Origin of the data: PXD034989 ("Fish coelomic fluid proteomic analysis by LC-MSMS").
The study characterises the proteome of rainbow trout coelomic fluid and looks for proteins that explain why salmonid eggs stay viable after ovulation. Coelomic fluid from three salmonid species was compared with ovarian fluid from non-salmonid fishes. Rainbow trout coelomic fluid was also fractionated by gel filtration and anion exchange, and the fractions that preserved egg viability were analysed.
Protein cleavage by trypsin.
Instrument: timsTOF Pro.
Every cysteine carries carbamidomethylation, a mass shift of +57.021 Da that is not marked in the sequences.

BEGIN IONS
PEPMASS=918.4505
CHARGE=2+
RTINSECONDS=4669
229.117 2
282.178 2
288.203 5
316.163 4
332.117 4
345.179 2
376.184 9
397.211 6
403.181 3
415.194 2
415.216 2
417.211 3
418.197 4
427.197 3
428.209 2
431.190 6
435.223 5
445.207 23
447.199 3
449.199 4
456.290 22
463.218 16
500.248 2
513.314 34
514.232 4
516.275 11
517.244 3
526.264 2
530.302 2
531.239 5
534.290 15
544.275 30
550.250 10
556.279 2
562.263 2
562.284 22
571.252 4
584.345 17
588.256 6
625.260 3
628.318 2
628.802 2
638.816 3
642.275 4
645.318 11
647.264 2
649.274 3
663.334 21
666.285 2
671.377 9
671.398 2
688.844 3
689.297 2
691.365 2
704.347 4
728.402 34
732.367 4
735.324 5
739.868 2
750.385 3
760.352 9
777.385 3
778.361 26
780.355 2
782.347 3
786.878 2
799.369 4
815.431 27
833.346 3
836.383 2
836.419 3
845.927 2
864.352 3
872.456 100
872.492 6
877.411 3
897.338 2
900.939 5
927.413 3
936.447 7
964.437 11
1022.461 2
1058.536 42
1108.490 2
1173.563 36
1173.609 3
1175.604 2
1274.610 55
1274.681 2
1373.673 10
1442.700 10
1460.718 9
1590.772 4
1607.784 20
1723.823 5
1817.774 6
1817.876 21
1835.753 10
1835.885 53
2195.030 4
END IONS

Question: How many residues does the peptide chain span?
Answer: 18 amino acid residues.

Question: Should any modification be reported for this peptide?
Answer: None.

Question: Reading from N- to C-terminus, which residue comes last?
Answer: R (arginine).

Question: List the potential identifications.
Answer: LDFSVTDWGSGSAGPALR, 99%

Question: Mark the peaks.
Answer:
- 229.117: b2
- 282.178: int(PAL)
- 288.203: y2
- 376.184: b3
- 403.181: int(SVTD)
- 435.223: a4
- 445.207: b4-18
- 449.199: int(DFSV)
- 456.290: y4
- 463.218: b4
- 513.314: y5
- 534.290: a5
- 544.275: b5-18
- 562.284: b5
- 584.345: y6
- 628.802: y13-18^2+
- 645.318: b6-18
- 663.334: b6
- 671.377: y7
- 728.402: y8
- 760.352: b7-18
- 778.361: b7
- 815.431: y9
- 872.456: y10
- 936.447: a8
- 964.437: b8
- 1058.536: y11
- 1108.490: b10
- 1173.563: y12
- 1274.610: y13
- 1373.673: y14
- 1442.700: y15-18
- 1460.718: y15
- 1607.784: y16
- 1835.885: precursor

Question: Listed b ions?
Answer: b2, b3, b4, b5, b6, b7, b8 and b10.

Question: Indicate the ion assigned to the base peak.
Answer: m/z 872.456 = y10; the last 10 residues (GSGSAGPALR), charge 1+.

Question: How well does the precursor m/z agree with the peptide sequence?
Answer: The m/z should be 918.4498 in theory, so the error is +0.8 ppm.

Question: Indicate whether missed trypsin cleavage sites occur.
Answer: It has none.